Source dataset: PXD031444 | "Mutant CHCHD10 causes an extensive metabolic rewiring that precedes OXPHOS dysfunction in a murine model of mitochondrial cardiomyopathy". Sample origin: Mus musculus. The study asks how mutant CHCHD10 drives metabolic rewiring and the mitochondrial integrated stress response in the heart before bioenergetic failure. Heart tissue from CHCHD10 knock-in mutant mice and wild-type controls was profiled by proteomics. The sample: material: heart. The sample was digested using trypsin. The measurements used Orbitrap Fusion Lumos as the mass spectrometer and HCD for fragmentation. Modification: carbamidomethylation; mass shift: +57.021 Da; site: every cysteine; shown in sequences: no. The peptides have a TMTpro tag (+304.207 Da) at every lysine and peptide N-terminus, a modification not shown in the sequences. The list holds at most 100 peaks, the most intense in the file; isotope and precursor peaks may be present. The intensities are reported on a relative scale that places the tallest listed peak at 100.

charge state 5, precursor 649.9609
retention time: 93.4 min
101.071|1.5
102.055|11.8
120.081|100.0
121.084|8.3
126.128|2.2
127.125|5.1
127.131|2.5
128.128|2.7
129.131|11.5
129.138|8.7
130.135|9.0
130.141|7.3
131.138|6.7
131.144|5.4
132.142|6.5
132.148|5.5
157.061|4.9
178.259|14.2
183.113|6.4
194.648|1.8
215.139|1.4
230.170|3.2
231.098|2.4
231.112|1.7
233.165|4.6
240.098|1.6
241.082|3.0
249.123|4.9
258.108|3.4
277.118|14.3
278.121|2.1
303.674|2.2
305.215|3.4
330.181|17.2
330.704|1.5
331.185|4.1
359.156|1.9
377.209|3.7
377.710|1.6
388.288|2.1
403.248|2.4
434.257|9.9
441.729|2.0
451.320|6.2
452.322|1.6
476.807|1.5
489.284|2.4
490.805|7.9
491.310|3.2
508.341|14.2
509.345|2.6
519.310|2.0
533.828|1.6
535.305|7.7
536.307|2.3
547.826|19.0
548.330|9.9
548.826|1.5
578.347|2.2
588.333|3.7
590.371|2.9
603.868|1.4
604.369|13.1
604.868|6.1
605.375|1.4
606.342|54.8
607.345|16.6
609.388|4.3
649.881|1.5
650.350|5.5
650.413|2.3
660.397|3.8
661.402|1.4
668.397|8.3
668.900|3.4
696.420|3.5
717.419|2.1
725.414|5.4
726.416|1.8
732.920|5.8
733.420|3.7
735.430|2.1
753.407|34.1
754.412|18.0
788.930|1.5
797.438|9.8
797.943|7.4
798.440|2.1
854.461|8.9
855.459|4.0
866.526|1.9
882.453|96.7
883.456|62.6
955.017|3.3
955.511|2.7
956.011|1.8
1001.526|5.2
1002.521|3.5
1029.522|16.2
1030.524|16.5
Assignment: ENKNLQEEISDLTEQLGSTGK
Confidence in the match: 99%
PTMs: only the fixed ones
Elemental formula: C120[13C]21H236N30[15N]6O49
Theoretical neutral mass: 3244.7609 Da
Error: +2.2 ppm
Bond coverage: 13 of 20
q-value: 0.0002
Taxon: Mus musculus
Observed mass: 3244.768 Da
Peaks accounted for: y1+ = 451.320; y2+ = 508.341; y3+ = 609.388; y4+ = 696.420; y6+ = 866.526; b1+ = 434.257; b3++ = 490.805; b4++ = 547.826; b5++ = 604.369; b6++ = 668.397; b7++ = 732.920; b8++ = 797.438; b11++ = 955.017; y5-H2O+ = 735.430; y7-NH3++ = 489.284; b8-NH3++ = 788.930; imm. Q = 101.071; imm. E = 102.055; whole tag = 305.215; reporter ion = 126.128; reporter ion = 127.125; reporter ion = 127.131; reporter ion = 128.128; reporter ion = 129.131; reporter ion = 129.138; reporter ion = 130.135; reporter ion = 130.141; reporter ion = 131.138; reporter ion = 131.144; reporter ion = 132.142; reporter ion = 132.148; y1+ iso1 = 452.322; b3++ iso1 = 491.310; y2+ iso1 = 509.345; b4++ iso1 = 548.330; b5++ iso1 = 604.868; b5++ iso2 = 605.375; b6++ iso1 = 668.900; b7++ iso1 = 733.420; b8++ iso1 = 797.943; b8++ iso2 = 798.440; b11++ iso1 = 955.511; b11++ iso2 = 956.011